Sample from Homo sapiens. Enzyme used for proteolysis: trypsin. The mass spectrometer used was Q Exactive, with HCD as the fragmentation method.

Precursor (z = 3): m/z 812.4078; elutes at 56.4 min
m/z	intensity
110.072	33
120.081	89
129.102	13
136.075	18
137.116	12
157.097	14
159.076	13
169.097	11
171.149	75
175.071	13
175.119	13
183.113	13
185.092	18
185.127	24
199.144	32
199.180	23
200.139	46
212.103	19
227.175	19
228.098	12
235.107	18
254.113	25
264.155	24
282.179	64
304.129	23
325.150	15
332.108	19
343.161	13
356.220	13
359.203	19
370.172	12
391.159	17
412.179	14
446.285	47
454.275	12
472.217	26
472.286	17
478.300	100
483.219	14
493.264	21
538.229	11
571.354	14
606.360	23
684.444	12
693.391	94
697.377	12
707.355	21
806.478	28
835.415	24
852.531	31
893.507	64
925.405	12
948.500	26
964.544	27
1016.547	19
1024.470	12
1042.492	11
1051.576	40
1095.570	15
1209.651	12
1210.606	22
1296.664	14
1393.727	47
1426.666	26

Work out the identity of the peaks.
120.08 is imm. F; 157.10 is int PS-CO; 159.08 is int SA; 175.07 is b2+; 185.09 is int PS; 185.13 is y1+; 235.11 is int SF; 282.18 is y2+; 304.13 is b3-H2O+; 343.16 is int PSSA; 391.16 is b4-H2O+; 478.30 is y4+; 538.23 is b5-H2O+; 606.36 is y5+; 693.39 is y6+; 806.48 is y7+; 893.51 is y8+; 925.41 is b10-H2O+; 964.54 is y9+; 1024.47 is b11-H2O+; 1042.49 is b11+; 1051.58 is y10+; 1209.65 is y12+; 1393.73 is y14+

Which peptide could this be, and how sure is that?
{"SSFSFSAGTAVPSSASASLSQPVPR[+10.0083]": 0.99}

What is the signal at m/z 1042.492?
The signal at m/z 1042.492 is annotated b11+: the first 11 residues (SSFSFSAGTAV), charge 1+.

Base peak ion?
The identity of the m/z 478.300 peak is y4+: the last 4 residues (PVPR), charge 1+.